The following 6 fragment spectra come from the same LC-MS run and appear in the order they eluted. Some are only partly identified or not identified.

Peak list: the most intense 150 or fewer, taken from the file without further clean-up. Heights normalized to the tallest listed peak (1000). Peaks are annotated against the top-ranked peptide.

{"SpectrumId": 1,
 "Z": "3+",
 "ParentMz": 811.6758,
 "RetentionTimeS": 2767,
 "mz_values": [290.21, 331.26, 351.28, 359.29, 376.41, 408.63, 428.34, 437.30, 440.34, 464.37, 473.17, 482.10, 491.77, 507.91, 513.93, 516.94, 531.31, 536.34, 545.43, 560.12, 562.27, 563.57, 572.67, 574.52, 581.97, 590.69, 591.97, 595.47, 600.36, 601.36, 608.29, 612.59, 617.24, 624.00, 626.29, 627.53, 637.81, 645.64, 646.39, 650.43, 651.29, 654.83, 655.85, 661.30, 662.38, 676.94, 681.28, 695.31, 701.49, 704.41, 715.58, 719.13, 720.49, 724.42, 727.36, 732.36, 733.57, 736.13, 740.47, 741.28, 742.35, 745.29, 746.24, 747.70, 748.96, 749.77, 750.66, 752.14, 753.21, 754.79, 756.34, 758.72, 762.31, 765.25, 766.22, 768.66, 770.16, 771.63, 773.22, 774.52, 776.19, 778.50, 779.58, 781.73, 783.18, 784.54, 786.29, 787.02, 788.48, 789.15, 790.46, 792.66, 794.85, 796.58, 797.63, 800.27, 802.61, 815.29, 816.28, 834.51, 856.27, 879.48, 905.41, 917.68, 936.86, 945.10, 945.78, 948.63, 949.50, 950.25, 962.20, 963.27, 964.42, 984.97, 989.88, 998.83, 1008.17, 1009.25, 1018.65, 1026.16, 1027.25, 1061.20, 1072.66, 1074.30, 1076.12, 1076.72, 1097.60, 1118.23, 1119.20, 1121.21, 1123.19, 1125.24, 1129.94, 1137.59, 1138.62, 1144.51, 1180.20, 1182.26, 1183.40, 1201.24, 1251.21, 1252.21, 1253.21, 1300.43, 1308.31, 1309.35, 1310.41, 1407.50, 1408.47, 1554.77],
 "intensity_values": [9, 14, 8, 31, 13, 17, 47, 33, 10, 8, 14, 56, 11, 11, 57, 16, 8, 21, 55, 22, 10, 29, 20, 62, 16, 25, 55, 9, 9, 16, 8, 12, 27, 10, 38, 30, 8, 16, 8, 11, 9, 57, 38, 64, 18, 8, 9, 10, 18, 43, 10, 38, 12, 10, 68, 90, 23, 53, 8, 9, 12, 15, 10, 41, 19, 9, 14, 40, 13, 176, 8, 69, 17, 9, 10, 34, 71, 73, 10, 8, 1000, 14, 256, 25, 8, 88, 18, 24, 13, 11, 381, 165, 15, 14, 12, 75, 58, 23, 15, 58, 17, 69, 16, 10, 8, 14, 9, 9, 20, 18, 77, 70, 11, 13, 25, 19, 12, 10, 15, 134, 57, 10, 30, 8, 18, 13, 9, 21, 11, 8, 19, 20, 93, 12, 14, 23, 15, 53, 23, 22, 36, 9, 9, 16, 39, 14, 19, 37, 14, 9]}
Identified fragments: 437.30 is y3 +FDR, 661.30 is y5 +SH, 732.36 is y6 +A, 879.48 is y7 +M[Oxidation], 1026.16 is y8 +F, 513.93 is y8 2+, 563.57 is y9 2+ +V, 591.97 is y10 2+ +G, 800.27 is y14 2+, 359.29 is b1 +[TMT6plex]-E, 834.51 is b5, 626.29 is b9 2+, 654.83 is b10 2+ +G, 1407.50 is b11 +V, 704.41 is b11 2+, 1072.66 is b17 2+, 1129.94 is b18 2+ +D, 662.38 is y5 M+1, 1027.25 is y8 M+1, 1408.47 is b11 M+1
Proposed peptides:
1) [TMT6plex]-EC[Carbamidomethyl]P[Oxidation]SDEC[Carbamidomethyl]GAGVFM[Oxidation]ASHFDR - 0.70
2) something unlisted - 0.30

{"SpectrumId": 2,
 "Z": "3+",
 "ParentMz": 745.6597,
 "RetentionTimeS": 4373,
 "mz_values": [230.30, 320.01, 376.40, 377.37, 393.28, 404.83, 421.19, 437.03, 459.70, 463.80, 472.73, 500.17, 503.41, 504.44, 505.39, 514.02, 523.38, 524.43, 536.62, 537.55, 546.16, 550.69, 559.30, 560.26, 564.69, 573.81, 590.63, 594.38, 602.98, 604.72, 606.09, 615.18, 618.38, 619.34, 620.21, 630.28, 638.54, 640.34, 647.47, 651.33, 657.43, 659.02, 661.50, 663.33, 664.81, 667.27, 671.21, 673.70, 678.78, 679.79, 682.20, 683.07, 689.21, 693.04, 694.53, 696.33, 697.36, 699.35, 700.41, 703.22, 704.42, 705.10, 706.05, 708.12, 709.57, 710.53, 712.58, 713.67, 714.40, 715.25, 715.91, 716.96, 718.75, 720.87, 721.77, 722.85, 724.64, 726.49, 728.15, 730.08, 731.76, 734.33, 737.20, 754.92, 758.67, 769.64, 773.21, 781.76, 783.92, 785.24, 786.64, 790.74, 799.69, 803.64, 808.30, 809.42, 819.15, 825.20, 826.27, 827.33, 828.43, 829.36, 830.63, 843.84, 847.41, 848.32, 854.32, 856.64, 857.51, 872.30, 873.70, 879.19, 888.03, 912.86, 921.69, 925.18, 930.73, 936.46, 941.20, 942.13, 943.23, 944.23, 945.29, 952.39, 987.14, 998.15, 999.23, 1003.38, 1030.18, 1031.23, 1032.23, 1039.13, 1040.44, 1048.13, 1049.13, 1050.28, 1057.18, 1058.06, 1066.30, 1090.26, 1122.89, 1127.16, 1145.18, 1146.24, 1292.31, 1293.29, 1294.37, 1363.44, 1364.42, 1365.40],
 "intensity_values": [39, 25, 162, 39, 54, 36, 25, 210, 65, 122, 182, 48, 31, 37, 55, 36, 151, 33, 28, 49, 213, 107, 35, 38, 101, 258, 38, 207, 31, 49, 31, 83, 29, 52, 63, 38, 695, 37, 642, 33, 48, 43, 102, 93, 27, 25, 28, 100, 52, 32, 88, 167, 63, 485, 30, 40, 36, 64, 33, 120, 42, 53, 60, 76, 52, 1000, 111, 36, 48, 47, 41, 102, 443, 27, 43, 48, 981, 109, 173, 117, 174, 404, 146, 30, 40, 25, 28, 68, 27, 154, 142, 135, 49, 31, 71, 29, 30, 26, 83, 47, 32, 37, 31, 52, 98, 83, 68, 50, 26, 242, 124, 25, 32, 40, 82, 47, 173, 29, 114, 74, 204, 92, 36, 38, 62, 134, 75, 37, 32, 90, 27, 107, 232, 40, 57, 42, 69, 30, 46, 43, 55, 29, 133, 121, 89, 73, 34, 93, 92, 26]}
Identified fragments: 376.40 is y1 +K[TMT6plex], 785.24 is y4 +M[Dioxidation]DM, 872.30 is y5 +S, 943.23 is y6 +A, 546.16 is y7 2+ +M[Oxidation], 647.47 is y9 2+ +GF, 786.64 is y11 2+ +YD, 663.33 is b3 +[TMT6plex]-C[Carbamidomethyl]LC[Carbamidomethyl], 826.27 is b4 +Y, 941.20 is b5 +D, 998.15 is b6 +G, 1292.31 is b8 +FM[Oxidation], 1363.44 is b9 +A, 682.20 is b9 2+, 930.73 is b13 2+, 716.96 is b10-H2O 2+, 377.37 is y1 M+1, 827.33 is b4 M+1, 942.13 is b5 M+1, 944.23 is y6 M+1, 999.23 is b6 M+1, 1293.29 is b8 M+1, 1364.42 is b9 M+1
Proposed peptides:
1) [TMT6plex]-C[Carbamidomethyl]LC[Carbamidomethyl]YDGFM[Oxidation]ASM[Dioxidation]DMK[TMT6plex] - 0.60
2) [TMT6plex]-C[Carbamidomethyl]LC[Carbamidomethyl]YDGFM[Oxidation]ASMDM[Dioxidation]K[TMT6plex] - 0.30

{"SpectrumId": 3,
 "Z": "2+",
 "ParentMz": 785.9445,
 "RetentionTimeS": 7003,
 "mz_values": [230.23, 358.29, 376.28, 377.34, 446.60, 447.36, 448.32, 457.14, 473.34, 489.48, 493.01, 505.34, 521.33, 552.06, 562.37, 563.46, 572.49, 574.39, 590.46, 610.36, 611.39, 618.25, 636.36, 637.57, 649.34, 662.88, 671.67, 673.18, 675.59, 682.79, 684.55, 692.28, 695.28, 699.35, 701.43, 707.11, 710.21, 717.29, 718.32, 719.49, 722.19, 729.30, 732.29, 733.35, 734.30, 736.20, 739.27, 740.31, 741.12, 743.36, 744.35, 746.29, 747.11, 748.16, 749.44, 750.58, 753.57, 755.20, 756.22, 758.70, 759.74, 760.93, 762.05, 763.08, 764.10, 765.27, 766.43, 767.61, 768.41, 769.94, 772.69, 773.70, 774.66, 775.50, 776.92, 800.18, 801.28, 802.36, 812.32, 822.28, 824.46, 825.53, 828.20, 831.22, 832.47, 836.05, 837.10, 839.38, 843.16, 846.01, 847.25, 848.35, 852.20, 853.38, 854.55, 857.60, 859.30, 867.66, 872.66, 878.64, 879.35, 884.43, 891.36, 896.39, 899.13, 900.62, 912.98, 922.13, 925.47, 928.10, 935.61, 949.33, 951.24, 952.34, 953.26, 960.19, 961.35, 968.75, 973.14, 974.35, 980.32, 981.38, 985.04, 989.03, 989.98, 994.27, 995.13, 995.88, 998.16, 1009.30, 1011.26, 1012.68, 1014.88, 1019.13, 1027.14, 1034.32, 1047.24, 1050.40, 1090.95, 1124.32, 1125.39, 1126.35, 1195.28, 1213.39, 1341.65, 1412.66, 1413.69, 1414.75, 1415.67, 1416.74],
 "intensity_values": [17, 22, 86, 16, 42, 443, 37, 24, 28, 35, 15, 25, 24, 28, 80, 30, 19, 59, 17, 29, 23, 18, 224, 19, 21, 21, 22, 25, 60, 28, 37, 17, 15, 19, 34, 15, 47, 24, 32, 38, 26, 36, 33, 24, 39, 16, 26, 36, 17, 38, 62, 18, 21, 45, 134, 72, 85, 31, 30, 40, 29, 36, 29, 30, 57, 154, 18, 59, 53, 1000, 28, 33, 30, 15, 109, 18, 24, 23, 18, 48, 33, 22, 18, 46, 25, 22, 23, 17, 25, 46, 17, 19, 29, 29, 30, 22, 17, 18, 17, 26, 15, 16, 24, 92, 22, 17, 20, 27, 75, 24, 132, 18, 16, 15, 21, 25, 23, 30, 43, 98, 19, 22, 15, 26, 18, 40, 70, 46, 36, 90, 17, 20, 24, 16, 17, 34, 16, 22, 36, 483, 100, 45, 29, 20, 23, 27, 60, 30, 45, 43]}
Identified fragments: 376.28 is y1 +K[TMT6plex], 447.36 is y2 +A, 562.37 is y3 +N[Deamidated], 675.59 is y4 +L, 935.61 is y6 +IF, 521.33 is b3 +[TMT6plex]-GAY, 636.36 is b4 +D, 749.44 is b5 +I, 896.39 is b6 +F, 776.92 is parent-H2O 2+, 377.34 is y1 M+1, 448.32 is y2 M+1, 563.46 is y3 M+1, 750.58 is b5 M+1
Proposed peptides:
1) [TMT6plex]-GAYDIFLN[Deamidated]AK[TMT6plex] - 0.99

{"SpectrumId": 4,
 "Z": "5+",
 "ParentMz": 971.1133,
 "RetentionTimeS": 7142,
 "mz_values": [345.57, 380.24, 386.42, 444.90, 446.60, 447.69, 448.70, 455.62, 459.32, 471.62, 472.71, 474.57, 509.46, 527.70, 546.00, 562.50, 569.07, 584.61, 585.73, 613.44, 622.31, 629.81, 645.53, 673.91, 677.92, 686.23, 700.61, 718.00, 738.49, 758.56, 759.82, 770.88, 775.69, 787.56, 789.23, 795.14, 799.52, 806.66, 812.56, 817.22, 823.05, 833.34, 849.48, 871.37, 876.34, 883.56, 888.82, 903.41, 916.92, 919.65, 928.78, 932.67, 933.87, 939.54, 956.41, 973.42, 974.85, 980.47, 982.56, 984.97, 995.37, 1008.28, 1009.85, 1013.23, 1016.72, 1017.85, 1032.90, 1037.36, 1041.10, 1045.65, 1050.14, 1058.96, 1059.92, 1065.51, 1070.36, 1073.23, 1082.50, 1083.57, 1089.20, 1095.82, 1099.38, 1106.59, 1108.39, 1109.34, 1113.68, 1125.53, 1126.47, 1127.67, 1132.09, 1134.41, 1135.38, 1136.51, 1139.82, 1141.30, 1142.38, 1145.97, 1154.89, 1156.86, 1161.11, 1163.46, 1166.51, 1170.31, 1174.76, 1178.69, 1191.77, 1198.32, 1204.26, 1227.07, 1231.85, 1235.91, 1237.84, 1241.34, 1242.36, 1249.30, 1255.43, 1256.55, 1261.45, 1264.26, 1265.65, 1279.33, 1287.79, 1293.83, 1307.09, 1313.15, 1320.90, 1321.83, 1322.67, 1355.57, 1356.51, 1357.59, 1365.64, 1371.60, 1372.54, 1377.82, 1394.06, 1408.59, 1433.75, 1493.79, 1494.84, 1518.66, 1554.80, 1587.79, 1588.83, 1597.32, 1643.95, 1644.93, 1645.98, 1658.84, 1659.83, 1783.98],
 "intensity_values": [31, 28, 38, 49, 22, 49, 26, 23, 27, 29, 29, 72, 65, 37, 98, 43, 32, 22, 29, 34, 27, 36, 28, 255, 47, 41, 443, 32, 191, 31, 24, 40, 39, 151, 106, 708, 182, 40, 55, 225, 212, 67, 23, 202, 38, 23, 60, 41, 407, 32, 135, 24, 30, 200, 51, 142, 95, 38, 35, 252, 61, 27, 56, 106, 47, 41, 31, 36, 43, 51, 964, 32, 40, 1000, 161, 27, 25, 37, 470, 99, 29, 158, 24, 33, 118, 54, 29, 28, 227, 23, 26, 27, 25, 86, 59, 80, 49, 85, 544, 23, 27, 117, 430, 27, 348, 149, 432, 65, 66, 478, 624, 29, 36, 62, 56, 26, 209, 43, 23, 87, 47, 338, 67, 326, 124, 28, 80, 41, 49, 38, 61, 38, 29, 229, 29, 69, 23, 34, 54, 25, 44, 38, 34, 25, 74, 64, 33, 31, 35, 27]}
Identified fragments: 823.05 is y13 2+, 1050.14 is y15 2+ +PK[TMT6plex], 1106.59 is y16 2+ +L, 1191.77 is y18 2+ +GL, 795.14 is y18 3+, 1065.51 is y23 3+, 1089.20 is y24 3+ +A, 1132.09 is y25 3+ +E, 1161.11 is y26 3+ +S, 1204.26 is y27 3+ +E, 1237.84 is y28 3+ +T, 1261.45 is y29 3+ +A, 1293.83 is y30 3+ +P, 787.56 is b5, 973.42 is b7 +EG, 1070.36 is b8 +P, 1141.30 is b9 +A, 1371.60 is b11 +TE, 1587.79 is b13 +SE, 1658.84 is b14 +A, 1113.68 is b17 2+ +PLK[TMT6plex], 1235.91 is b19 2+ +ED, 1320.90 is b21 2+ +GL, 1279.33 is b31 3+, 871.37 is y5-NH3, 1142.38 is b9 M+1, 1372.54 is b11 M+1, 1588.83 is b13 M+1, 1659.83 is b14 M+1
Proposed peptides:
1) [TMT6plex]-DEAQNEGPATESEAPLK[TMT6plex]EDGLLPK[TMT6plex]PLSSGGEEEEK[TMT6plex]PR[Deamidated] - 0.20
2) [TMT6plex]-DEAQNEGPATESEAPLK[TMT6plex]EDGLLPK[TMT6plex]PLSSGGEEEEK[TMT6plex]PR at M+1 - 0.15
3) something unlisted - 0.65

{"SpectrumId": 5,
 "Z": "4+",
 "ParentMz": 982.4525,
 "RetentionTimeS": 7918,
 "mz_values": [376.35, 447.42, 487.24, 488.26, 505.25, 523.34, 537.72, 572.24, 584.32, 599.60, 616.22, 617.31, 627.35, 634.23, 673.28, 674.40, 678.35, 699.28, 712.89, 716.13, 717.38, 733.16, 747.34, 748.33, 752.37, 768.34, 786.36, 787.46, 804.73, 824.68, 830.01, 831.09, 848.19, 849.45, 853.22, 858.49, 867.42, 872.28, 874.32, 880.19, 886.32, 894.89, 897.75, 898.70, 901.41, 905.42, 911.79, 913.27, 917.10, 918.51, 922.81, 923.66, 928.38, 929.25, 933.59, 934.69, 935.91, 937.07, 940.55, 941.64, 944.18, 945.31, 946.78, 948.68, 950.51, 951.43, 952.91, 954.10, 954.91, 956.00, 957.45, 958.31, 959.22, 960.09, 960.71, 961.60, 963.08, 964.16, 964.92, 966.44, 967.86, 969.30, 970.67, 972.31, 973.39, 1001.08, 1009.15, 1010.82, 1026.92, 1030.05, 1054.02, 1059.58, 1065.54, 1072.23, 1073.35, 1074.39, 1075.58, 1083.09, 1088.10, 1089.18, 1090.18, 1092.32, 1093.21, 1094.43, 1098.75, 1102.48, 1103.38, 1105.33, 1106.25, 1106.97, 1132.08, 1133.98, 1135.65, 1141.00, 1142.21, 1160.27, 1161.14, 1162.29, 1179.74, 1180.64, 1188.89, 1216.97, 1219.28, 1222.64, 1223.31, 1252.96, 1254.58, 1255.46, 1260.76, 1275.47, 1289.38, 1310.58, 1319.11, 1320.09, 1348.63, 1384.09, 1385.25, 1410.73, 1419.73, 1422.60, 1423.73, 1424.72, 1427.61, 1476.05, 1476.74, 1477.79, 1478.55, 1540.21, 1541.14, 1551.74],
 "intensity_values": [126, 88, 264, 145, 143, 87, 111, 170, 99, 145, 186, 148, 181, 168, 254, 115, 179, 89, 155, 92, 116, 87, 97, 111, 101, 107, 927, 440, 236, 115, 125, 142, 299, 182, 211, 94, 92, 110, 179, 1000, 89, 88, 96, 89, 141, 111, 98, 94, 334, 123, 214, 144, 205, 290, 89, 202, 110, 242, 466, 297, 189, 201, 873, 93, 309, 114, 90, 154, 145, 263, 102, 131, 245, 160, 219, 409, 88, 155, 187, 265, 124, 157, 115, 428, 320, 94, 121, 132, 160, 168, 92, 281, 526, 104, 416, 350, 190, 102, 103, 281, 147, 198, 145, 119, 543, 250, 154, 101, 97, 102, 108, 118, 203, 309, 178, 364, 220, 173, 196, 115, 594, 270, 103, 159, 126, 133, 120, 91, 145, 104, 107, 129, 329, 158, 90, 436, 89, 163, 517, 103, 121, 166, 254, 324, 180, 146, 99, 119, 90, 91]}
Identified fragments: 634.23 is y5, 733.16 is y6 +V, 848.19 is y7 +D, 1089.18 is y9 +LQ, 1289.38 is y11 +EA, 1188.89 is y19 2+, 1252.96 is y20 2+ +Q, 1427.61 is y23 2+ +SDM[Oxidation], 572.24 is b3 +[TMT6plex]-DNL, 673.28 is b4 +T, 786.36 is b5 +L, 972.31 is b6 +W, 1073.35 is b7 +T, 1275.47 is b9 +SD, 1422.60 is b10 +M[Oxidation], 1141.00 is b18 2+, 1419.73 is b21 2+ +K[TMT6plex]EA, 1476.05 is b22 2+ +L, 1540.21 is b23 2+ +Q, 1160.27 is y10 or y18 2+, 1384.09 is y22 2+ or b20 2+, 674.40 is b4 M+1, 787.46 is b5 M+1, 973.39 is b6 M+1, 1090.18 is y9 M+1
Proposed peptides:
1) [TMT6plex]-DNLTLWTSDM[Oxidation]QGDGEEQN[Deamidated]K[TMT6plex]EALQDVEDENQ - 0.65
2) [TMT6plex]-DNLTLWTSDM[Oxidation]QGDGEEQ[Deamidated]NK[TMT6plex]EALQDVEDENQ - 0.15
3) [TMT6plex]-DN[Deamidated]LTLWTSDM[Oxidation]QGDGEEQNK[TMT6plex]EALQDVEDENQ - 0.05

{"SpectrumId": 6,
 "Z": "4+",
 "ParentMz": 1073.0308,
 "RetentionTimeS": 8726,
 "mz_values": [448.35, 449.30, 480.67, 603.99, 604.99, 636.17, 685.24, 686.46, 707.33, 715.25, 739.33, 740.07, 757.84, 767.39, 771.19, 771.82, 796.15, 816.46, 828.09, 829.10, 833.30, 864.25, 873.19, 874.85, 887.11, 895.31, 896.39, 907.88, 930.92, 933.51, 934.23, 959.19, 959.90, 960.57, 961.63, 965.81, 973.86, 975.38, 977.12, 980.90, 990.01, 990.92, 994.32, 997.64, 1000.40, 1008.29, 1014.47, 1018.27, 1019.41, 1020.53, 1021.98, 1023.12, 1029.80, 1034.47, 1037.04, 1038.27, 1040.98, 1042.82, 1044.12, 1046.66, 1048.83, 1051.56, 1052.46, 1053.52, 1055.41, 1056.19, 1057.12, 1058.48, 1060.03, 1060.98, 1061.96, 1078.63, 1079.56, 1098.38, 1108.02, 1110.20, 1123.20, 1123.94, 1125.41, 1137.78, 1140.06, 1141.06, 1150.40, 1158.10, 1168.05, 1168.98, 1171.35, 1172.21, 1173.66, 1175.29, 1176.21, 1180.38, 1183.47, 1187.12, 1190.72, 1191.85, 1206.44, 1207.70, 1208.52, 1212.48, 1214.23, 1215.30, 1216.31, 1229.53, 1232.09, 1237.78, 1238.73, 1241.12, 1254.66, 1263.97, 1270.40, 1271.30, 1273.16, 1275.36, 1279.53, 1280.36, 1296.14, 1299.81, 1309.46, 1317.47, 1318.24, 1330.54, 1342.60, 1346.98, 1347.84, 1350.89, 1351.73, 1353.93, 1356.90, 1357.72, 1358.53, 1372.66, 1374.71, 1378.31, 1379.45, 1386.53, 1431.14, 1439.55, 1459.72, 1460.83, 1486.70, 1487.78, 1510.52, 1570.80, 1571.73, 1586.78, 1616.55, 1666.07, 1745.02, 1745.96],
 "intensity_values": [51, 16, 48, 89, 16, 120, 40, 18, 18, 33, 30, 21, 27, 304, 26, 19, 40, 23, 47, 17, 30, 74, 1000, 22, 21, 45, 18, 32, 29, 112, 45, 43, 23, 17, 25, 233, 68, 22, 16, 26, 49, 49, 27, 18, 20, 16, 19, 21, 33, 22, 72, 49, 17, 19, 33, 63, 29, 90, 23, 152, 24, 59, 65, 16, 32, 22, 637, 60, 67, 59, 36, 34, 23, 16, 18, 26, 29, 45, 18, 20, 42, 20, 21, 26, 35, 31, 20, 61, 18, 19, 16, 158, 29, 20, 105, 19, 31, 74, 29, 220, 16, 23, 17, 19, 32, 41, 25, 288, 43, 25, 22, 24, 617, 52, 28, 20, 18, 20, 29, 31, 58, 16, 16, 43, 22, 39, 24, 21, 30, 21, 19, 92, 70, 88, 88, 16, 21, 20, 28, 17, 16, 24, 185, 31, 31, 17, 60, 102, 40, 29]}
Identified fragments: 833.30 is y7, 767.39 is y11 2+, 1180.38 is y18 2+, 1459.72 is y23 2+, 1510.52 is y24 2+ +T, 1666.07 is y27 2+ +VPD, 636.17 is b9 2+, 965.81 is b15 2+, 1372.66 is b32 3+, 873.19 is y20-H2O 3+ or y13 2+
Proposed peptides:
1) [TMT6plex]-IM[Oxidation]RPTDVPDTGLLC[Carbamidomethyl]DLLWSDPDK[TMT6plex]DVQ[Deamidated]GWGENDR - 0.40
2) [TMT6plex]-IM[Oxidation]RPTDVPDTGLLC[Carbamidomethyl]DLLWSDPDK[TMT6plex]DVQGWGEN[Deamidated]DR - 0.15
3) [TMT6plex]-IMRP[Oxidation]TDVPDTGLLC[Carbamidomethyl]DLLWSDPDK[TMT6plex]DVQ[Deamidated]GWGENDR - 0.10
4) something unlisted - 0.35

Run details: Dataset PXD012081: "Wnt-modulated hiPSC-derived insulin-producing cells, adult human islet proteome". The sample was obtained from Homo sapiens. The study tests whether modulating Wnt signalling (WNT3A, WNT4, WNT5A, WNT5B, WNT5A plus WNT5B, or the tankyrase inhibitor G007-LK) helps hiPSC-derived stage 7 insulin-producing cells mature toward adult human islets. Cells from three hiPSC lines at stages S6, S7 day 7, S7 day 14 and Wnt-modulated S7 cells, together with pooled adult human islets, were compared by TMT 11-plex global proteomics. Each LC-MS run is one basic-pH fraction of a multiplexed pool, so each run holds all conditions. Cells and islets lysed, FASP digestion, TMT 11-plex labelling, offline basic pH reversed-phase fractionation into 12 fractions; nanoLC (Accucore C18, 2.5 h gradient) on Orbitrap Fusion with multi-notch SPS-MS3 quantification. The sample: run type: fraction series; material: hiPSC-derived pancreatic endocrine cells and adult pancreatic islets (mixed in TMT pool); extract: basic pH reversed-phase peptide fraction. Protease for the digest: trypsin. How were the spectra acquired? On Orbitrap Fusion, using CID. MS2 resolution: low (0.5 m/z tolerance).